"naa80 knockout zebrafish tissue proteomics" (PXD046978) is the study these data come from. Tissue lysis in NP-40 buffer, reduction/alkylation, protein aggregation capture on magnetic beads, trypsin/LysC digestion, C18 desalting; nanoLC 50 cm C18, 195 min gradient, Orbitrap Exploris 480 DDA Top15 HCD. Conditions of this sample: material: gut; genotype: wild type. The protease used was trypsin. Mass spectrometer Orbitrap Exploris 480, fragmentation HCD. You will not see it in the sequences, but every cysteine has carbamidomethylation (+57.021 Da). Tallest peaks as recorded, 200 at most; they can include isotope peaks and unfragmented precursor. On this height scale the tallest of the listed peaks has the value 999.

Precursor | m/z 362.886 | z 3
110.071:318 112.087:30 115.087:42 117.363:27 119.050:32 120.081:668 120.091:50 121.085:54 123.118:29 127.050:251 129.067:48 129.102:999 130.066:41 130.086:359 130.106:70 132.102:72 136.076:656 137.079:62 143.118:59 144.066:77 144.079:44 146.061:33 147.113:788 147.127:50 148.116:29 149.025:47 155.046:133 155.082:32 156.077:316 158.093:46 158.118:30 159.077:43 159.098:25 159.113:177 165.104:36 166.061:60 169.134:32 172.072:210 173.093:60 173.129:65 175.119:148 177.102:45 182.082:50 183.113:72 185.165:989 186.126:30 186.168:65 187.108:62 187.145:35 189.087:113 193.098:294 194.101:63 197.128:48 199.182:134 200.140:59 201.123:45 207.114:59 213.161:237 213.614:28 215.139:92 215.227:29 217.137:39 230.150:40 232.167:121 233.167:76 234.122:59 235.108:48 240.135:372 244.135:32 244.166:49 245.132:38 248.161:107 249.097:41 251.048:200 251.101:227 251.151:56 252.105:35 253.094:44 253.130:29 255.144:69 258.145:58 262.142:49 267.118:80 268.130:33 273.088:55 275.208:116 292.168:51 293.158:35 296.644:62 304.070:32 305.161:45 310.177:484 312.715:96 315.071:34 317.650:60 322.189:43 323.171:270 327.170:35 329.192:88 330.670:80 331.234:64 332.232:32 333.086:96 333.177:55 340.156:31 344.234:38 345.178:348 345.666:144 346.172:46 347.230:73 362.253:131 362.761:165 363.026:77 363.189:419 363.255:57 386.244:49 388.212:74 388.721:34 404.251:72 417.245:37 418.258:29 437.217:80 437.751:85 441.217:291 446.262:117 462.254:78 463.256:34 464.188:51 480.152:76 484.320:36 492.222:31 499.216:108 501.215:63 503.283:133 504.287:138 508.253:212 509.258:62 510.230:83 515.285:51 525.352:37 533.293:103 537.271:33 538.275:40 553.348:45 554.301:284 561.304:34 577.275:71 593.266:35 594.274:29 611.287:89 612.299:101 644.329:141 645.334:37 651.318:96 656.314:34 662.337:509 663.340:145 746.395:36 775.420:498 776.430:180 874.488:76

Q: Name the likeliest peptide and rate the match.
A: VIVIEEEKK 99%

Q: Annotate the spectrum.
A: y1-H2O = 129.102, y1-NH3 = 130.086, y1-H2O 13C = 130.106, y1 = 147.113, y1 13C = 148.116, a2 = 185.165, a2 13C = 186.168, b2 = 213.161, y4-H2O^2 = 258.145, y2 = 275.208, y7^3 = 292.168, y3-H2O = 386.244, y6^2 = 388.212, y3 = 404.251, y7^2 = 437.751, b8-NH3^2 = 462.254, y4-H2O = 515.285, y4 = 533.293, y5-H2O = 644.329, y5-H2O 13C = 645.334, y5 = 662.337, y5 13C = 663.340, y6 = 775.420, y6 13C = 776.430, y7 = 874.488